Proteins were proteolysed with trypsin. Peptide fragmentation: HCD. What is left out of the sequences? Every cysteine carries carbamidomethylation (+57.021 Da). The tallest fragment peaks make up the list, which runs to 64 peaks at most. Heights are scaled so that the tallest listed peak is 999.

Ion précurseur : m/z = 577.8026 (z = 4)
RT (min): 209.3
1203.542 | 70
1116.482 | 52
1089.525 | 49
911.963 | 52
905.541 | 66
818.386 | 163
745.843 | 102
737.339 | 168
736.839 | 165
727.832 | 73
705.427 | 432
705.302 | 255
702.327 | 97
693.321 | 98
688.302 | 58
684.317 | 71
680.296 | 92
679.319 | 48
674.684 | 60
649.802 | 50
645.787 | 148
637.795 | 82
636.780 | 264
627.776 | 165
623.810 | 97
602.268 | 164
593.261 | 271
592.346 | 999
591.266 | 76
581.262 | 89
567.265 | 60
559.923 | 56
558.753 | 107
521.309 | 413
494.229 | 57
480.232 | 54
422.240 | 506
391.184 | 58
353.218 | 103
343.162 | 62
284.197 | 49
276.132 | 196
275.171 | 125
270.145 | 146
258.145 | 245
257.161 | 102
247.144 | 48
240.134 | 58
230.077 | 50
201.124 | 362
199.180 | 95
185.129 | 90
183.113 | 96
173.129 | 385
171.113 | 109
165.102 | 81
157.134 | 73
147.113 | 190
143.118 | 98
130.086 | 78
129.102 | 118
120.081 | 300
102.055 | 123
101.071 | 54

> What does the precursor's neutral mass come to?
Evaluating 4 × (m/z − 1.00728) gives 2307.181 Da.

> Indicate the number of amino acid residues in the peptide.
A total of 20 residues.

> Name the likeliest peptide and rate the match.
ISSPTETERCIESLIAVFQK, 99%

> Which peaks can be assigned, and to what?
imm(Q) = 101.071, imm(E) = 102.055, imm(F) = 120.081, y1-H2O = 129.102, y1-NH3 = 130.086, int AV-CO = 143.118, y1 = 147.113, int IA-CO = 157.134, int AV = 171.113, a2 = 173.129, b2-H2O = 183.113, int IA = 185.129, b2 = 201.124, int VF = 247.144, y2-H2O = 257.161, y2-NH3 = 258.145, b3-H2O = 270.145, y2 = 275.171, int FQ = 276.132, int IAV = 284.197, y6 2+ = 353.218, y3 = 422.240, y4 = 521.309, b10 2+ = 581.262, y5 = 592.346, b12-H2O 2+ = 693.321, b12 2+ = 702.327, y6 = 705.427, b13-H2O 2+ = 736.839, b13-H2O 2+ isotope = 737.339, b13 2+ = 745.843, y8 = 905.541, y15 2+ = 911.963
Probably co-isolated: TVNDIVSALLNAEDEK (3+, m/z 577.63): y3 = 391.184, y5 = 591.266, y6 = 705.302, y7 = 818.386